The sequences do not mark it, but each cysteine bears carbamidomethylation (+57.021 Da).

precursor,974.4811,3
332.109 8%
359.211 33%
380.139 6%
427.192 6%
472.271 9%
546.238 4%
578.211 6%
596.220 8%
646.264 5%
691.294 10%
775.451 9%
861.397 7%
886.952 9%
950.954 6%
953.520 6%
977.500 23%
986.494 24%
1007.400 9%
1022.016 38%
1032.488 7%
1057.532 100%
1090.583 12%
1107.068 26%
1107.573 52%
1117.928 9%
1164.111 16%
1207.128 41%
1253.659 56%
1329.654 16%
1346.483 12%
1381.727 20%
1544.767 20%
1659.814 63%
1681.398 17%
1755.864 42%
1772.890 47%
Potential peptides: {"YTDESLVAAAQLS(fo)YQYISDRFLPDK": "probable"}
Mods: formylation on S13 | Chemical formula: C132H197N31O44 | Theoretical neutral mass: 2920.4131 Da | Error: +2.9 ppm | Intensity explained: 81% | Backbone bonds with an ion: 16 of 24 | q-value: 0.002 | Protein match: Chaperone protein ClpC1, chloroplastic (CLPC1, Q9FI56) | Protein positions: 460-484 | Organism: Arabidopsis thaliana | Measured neutral mass: 2920.421 Da
Interpreted peaks: 1057.532 y18++; 1659.814 y13; 1253.659 y10; 1107.573 y19++ 13C; 1772.890 y14; 1755.864 y14-NH3; 1207.128 y21++; 1022.016 y17++; 1107.068 y19++; 986.494 y16++; 977.500 y8; 1381.727 y11; 1544.767 y12; 1090.583 y9; 691.294 b6-H2O; 472.271 y4; 886.952 y14++; 775.451 y6; 596.220 b5; 332.109 int. DES; 861.397 b8-H2O; 380.139 b3; 578.211 b5-H2O

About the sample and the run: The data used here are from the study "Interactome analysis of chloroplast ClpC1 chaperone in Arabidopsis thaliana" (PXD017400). Sample source (organism): Arabidopsis thaliana. Strep-Tactin XT affinity purification, SDS-PAGE, 6 gel slices per lane, in-gel trypsin digestion, nanoLC C18 100 min gradient, Q Exactive data-dependent MS/MS. Sample details: material: rosette leaf, StrepTactin affinity eluate. The proteins underwent trypsin digestion. MS used: Q Exactive.